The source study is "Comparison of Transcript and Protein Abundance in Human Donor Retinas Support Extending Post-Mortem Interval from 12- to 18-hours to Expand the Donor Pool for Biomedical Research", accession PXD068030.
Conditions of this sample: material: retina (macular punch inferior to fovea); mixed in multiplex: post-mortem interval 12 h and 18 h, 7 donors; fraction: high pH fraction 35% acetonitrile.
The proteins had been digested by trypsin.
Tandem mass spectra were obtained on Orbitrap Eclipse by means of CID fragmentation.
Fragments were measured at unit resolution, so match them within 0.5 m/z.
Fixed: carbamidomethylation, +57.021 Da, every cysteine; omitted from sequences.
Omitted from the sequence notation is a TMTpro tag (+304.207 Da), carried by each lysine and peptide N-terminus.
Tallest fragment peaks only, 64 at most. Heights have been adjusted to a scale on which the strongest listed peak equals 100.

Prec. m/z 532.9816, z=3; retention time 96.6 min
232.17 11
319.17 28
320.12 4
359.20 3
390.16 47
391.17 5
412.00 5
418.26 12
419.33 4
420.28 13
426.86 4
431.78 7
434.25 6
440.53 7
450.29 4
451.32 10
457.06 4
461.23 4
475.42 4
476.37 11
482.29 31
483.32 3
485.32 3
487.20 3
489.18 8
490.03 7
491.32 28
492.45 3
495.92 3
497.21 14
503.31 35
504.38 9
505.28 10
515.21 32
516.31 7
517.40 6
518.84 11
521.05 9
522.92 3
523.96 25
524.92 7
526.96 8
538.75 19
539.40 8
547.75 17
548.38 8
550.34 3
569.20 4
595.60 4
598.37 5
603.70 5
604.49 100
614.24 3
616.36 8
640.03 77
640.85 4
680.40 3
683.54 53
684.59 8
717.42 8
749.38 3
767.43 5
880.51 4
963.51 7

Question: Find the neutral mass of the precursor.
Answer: With 1.00728 as the proton mass, (m/z − 1.00728) × 3 = 1595.923 Da.

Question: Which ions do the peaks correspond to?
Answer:
mz,ion
232.17,y2 +GR
319.17,y3 +S
390.16,y4 +A
503.31,y5 +L
616.36,y6 +L
717.42,y7 +T
359.20,y7²⁺
418.26,b1 +L
680.40,b3 +FD
767.43,b4 +S
880.51,b5 +L
491.32,b6²⁺ +T
547.75,b7²⁺ +L
604.49,b8²⁺ +L
640.03,b9²⁺ +A
683.54,b10²⁺ +S
485.32,y5-H2O
598.37,y6-H2O
749.38,b4-H2O
963.51,b6-H2O
482.29,b6-H2O²⁺
538.75,b7-H2O²⁺
526.96,prec-H2O³⁺
391.17,y4 isotope
419.33,b1 isotope
504.38,y5 isotope

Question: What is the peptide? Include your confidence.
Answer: LFDSLTLLASGR - 0.99

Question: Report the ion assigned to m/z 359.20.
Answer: At m/z 359.20 the ion is y7²⁺, which denotes the last 7 residues (TLLASGR), charge 2+.

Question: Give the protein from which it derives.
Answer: Broad substrate specificity ATP-binding cassette transporter ABCG2 (ABCG2, Q9UNQ0), residues 252 to 263.